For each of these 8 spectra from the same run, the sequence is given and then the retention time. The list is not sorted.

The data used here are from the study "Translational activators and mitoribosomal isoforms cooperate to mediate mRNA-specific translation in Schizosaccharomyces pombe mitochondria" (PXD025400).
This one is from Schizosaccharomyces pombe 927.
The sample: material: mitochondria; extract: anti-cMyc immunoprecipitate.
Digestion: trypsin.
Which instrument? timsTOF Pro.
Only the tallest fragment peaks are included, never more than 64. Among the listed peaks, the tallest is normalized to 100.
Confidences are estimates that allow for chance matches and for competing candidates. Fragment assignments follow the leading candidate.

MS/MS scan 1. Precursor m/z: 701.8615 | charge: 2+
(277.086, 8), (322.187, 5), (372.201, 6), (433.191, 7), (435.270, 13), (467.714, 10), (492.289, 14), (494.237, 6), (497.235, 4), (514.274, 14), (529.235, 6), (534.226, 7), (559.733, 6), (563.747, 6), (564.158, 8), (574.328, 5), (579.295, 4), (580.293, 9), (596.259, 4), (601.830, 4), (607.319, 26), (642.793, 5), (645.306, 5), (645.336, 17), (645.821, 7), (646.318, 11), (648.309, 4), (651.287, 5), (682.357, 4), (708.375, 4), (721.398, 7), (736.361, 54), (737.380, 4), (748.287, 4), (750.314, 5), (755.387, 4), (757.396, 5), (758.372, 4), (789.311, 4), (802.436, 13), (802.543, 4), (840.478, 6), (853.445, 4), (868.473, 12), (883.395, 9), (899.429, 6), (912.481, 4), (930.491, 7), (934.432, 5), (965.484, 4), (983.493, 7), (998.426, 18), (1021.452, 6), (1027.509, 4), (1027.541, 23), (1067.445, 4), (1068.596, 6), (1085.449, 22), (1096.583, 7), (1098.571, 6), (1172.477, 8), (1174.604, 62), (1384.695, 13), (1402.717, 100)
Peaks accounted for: 645.336 y6, 930.491 y8 +ER, 1027.541 y9 +P, 514.274 y9++, 1174.604 y10 +F, 758.372 b6, 983.493 b9 +PGA, 1096.583 b10 +L, 912.481 y8-H2O, 579.295 y10-NH3++, 965.484 b9-H2O, 1402.717 prec
Likeliest peptide: LDFPERPGALC[Carbamidomethyl]K, confident, 99%
Elution time: 57.8 minutes

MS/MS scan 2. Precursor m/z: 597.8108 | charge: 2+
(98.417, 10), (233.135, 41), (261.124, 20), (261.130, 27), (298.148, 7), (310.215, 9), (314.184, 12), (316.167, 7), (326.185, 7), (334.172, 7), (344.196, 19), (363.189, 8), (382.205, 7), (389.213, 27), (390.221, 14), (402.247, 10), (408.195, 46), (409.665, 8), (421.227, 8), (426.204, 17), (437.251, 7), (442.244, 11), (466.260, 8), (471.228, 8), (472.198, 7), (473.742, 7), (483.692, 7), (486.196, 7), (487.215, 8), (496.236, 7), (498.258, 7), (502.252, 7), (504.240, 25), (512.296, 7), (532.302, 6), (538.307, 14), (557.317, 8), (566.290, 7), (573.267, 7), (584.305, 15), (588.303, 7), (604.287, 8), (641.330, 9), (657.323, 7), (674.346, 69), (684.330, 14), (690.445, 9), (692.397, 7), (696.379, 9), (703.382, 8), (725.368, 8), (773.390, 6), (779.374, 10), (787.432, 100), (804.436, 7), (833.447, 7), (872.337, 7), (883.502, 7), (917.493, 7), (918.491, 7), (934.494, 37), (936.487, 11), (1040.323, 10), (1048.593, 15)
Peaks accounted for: 389.213 y4, 504.240 y5 +D, 674.346 y7 +GL, 787.432 y8 +L, 934.494 y9 +F, 261.124 b2 +M[Oxidation]L, 408.195 b3 +F, 487.215 y5-NH3, 657.323 y7-NH3, 344.196 b3-CH4SO, 233.135 a2
Likeliest peptide: M[Oxidation]LFLGLDNAGK, confident, 99%
Elution time: 69.8 minutes

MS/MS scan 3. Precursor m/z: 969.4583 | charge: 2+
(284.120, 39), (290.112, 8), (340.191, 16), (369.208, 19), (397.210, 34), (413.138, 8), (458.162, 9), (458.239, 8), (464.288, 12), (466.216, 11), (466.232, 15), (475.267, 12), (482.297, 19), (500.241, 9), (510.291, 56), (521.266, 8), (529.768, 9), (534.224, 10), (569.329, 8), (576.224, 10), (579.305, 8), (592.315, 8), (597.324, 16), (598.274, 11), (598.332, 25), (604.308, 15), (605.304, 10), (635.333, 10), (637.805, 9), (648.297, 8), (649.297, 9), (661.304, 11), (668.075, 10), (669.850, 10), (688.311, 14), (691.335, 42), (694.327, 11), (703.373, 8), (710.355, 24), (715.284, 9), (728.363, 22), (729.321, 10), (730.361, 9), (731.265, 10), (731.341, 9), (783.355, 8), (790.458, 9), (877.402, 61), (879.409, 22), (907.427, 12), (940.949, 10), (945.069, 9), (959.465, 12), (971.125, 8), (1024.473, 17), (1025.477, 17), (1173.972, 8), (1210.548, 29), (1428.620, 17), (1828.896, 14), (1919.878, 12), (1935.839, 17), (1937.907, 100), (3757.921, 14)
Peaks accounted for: 475.267 y4, 604.308 y5 +E, 691.335 y6 +S, 877.402 y8 +GE, 1024.473 y9 +F, 1210.548 y10 +W, 1428.620 y12 +SM, 940.949 y16++, 284.120 b3 +GPE, 397.210 b4 +L, 510.291 b5 +L, 597.324 b6 +S, 728.363 b7 +M, 458.239 y4-NH3, 579.305 b6-H2O, 710.355 b7-H2O, 482.297 a5, 569.329 a6, 1937.907 prec, 1025.477 y9 iso1
Likeliest peptide: GPELLSMWFGESESNVR, confident, 99%
Elution time: 96.5 minutes

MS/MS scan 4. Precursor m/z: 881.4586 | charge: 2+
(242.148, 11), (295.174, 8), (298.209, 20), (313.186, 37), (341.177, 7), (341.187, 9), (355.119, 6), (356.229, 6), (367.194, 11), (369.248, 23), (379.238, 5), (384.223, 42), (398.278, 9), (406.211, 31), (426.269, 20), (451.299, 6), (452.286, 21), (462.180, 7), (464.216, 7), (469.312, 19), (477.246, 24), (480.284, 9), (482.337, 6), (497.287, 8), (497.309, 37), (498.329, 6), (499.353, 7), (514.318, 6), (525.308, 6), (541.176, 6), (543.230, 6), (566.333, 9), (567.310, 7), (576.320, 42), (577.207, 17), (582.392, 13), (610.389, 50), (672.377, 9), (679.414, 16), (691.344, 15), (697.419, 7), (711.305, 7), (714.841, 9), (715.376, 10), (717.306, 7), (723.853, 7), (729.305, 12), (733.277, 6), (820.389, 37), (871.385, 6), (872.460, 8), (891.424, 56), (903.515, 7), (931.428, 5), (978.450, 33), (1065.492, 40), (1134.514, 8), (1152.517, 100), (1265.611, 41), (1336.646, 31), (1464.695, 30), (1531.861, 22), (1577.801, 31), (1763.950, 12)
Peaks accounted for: 406.211 y3 +C[Carbamidomethyl]VK, 477.246 y4 +A, 576.320 y5 +V, 691.344 y6 +D, 820.389 y7 +E, 891.424 y8 +A, 978.450 y9 +S, 1065.492 y10 +S, 1152.517 y11 +S, 1265.611 y12 +L, 1336.646 y13 +A, 1464.695 y14 +Q, 1577.801 y15 +L, 298.209 b3 +IAL, 426.269 b4 +Q, 497.309 b5 +A, 610.389 b6 +L, 697.419 b7 +S, 1134.514 y11-H2O, 723.853 y14-H2O++, 480.284 b5-NH3, 679.414 b7-H2O, 398.278 a4, 469.312 a5, 872.460 prec-H2O++, 242.148 internal-LQ, 313.186 internal-ALQ, 384.223 internal-ALQA
Likeliest peptide: IALQALSSSAEDVAC[Carbamidomethyl]VK, confident, 99%
Elution time: 75.5 minutes

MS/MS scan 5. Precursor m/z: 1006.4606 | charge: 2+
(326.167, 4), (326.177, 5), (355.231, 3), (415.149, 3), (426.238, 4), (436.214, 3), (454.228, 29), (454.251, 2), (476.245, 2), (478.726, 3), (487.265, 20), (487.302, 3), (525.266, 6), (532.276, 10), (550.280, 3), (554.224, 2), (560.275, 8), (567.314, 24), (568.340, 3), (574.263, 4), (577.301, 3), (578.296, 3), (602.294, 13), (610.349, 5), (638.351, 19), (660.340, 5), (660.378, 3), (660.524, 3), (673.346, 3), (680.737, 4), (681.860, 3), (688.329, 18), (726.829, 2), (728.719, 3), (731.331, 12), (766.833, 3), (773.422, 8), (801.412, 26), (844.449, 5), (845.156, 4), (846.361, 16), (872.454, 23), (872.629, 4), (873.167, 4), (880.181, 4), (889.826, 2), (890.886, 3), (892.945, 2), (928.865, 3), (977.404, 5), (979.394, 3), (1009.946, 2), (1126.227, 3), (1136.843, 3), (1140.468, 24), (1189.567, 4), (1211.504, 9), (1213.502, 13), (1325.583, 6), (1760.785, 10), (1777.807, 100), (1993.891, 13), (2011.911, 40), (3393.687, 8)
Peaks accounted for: 487.265 y4, 602.294 y5 +D, 731.331 y6 +E, 846.361 y7 +D, 977.404 y8 +M, 1140.468 y9 +Y, 1211.504 y10 +A, 726.829 y12++ +QI, 1777.807 y15 +PDL, 560.275 b5, 688.329 b6 +Q, 801.412 b7 +I, 872.454 b8 +A, 1760.785 y15-NH3, 532.276 a5, 660.340 a6, 773.422 a7, 2011.911 prec, 454.228 internal-PDLQ, 567.314 internal-PDLQI, 638.351 internal-PDLQIA
Likeliest peptide: AYPDLQIAYMDEDPQSR, confident, 99%
Elution time: 77.6 minutes

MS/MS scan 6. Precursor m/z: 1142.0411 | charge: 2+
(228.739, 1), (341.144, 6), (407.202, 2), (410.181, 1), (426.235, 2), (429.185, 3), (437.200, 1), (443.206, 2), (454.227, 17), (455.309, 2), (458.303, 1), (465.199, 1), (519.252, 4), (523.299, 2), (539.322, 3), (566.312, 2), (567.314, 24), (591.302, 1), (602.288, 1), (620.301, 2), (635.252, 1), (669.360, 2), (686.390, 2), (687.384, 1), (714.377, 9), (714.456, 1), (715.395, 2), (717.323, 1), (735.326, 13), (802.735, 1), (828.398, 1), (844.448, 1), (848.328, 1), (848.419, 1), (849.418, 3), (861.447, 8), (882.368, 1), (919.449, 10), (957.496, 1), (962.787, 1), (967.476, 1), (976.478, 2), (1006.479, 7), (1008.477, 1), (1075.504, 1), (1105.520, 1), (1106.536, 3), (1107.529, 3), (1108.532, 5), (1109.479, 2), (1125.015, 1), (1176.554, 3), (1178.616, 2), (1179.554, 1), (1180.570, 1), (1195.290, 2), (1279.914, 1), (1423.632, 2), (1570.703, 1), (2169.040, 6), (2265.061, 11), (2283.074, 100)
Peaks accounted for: 519.252 y4, 620.301 y5 +T, 735.326 y6 +D, 848.419 y7 +L, 919.449 y8 +A, 1006.479 y9 +S, 1107.529 y10 +T, 2169.040 y19, 341.144 b3 +NPE, 454.227 b4 +I, 567.314 b5 +L, 714.377 b6 +F, 861.447 b7 +F, 976.478 b8 +D, 1105.520 b9 +E, 1176.554 b10 +A, 602.288 y5-H2O, 717.323 y6-H2O, 437.200 b4-NH3, 426.235 a4, 539.322 a5, 686.390 a6, 2283.074 prec
Likeliest peptide: NPEILFFDEATSALDTNTER, confident, 99%
Elution time: 97.9 minutes

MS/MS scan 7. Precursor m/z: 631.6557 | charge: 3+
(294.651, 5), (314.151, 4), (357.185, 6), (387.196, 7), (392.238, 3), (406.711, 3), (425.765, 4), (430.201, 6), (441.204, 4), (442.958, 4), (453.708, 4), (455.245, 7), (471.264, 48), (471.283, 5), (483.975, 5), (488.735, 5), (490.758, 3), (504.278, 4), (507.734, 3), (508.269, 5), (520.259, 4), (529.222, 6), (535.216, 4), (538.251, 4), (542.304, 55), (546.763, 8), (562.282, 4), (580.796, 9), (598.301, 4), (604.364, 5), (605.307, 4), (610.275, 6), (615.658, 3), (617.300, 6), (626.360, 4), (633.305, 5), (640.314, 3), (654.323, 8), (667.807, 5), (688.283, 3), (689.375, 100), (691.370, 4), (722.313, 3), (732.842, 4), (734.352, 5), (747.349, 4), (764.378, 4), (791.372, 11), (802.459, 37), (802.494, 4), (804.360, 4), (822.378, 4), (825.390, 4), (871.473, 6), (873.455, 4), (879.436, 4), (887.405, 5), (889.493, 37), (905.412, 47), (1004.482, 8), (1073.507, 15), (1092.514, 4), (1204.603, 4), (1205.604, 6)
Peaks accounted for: 471.264 y4, 542.304 y5 +A, 689.375 y6 +F, 802.459 y7 +L, 889.493 y8 +S, 873.455 y16++, 633.305 b5, 734.352 b6 +T, 791.372 b7 +G, 905.412 b8 +N, 1004.482 b9 +V, 1204.603 b11 +SL, 357.185 y3-NH3, 871.473 y8-H2O, 887.405 b8-H2O, 1073.507 b10-H2O, 605.307 a5
Likeliest peptide: FDDRVTGNVSLFAPQAR, confident, 99%
Elution time: 70.6 minutes

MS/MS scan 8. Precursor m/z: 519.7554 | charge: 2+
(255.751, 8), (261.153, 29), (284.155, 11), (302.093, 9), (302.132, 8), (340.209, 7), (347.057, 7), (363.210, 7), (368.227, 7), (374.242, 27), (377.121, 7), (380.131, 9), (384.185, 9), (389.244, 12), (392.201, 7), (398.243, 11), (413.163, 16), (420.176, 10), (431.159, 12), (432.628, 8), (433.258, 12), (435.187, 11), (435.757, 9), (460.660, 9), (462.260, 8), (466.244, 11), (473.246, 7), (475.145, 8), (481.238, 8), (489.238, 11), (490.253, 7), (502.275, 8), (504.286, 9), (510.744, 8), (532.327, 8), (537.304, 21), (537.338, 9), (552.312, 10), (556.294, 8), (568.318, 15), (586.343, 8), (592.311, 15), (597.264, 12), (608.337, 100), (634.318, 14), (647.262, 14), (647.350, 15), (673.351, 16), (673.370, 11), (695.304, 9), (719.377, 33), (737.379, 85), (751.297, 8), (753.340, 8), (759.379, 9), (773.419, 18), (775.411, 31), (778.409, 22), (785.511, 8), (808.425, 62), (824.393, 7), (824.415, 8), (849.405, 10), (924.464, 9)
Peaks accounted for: 261.153 y3 +GGK, 374.242 y4 +L, 537.304 y5 +Y, 608.337 y6 +A, 737.379 y7 +E, 808.425 y8 +A, 302.132 b3 +ETA, 719.377 y7-H2O, 413.163 b4-H2O, 647.262 b6-H2O, 510.744 prec-H2O++, 435.187 internal-AEAY
Likeliest peptide: ETAEAYLGGK, confident, 99%
Elution time: 42.9 minutes